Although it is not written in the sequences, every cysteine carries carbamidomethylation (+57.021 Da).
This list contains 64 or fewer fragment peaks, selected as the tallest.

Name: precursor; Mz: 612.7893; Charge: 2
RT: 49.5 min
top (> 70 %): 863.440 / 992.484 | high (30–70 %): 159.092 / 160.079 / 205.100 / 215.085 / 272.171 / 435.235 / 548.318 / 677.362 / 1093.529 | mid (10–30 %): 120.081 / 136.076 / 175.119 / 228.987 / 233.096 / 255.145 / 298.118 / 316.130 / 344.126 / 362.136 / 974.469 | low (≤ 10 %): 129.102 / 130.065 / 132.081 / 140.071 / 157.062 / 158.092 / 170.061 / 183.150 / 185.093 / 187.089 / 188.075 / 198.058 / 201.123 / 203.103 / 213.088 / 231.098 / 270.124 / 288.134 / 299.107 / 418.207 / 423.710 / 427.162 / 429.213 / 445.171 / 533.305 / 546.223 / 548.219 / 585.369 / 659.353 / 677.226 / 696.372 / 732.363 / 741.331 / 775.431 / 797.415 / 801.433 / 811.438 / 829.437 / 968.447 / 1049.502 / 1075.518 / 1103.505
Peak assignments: 136.076: imm(Y) | 158.092: y1-NH3 | 159.092: imm(W) | 175.119: y1 | 203.103: int. TE-CO | 205.100: a2 | 213.088: int. TE-H2O | 215.085: b2-H2O | 231.098: int. TE | 233.096: b2 | 255.145: y2-NH3 | 272.171: y2 | 288.134: int. EW-CO | 298.118: int. EW-H2O | 316.130: int. EW | 344.126: b3-H2O | 362.136: b3 | 418.207: y3-NH3 | 423.710: y6-NH3++ | 427.162: int. EWE-H2O | 429.213: int. WEI | 435.235: y3 | 445.171: int. EWE | 546.223: int. TEWE | 548.219: b4 | 548.318: y4 | 659.353: y5-H2O | 677.362: y5 | 863.440: y6 | 974.469: y7-H2O | 992.484: y7 | 1075.518: y8-H2O | 1093.529: y8
Match: MTEWEIYPR (99%)
Precursor mass error: -0.4 ppm | Share of listed intensity explained: 77% | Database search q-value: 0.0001 | Neutral mass: 1223.564 Da | Residues whose order the peaks leave open: none

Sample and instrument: Experimental condition: organism: Metallosphaera javensis; material: whole cells; treatment: none (host monoculture). The protein sample was treated with trypsin for digestion. Fragmentation: HCD; instrument: Orbitrap Exploris 480.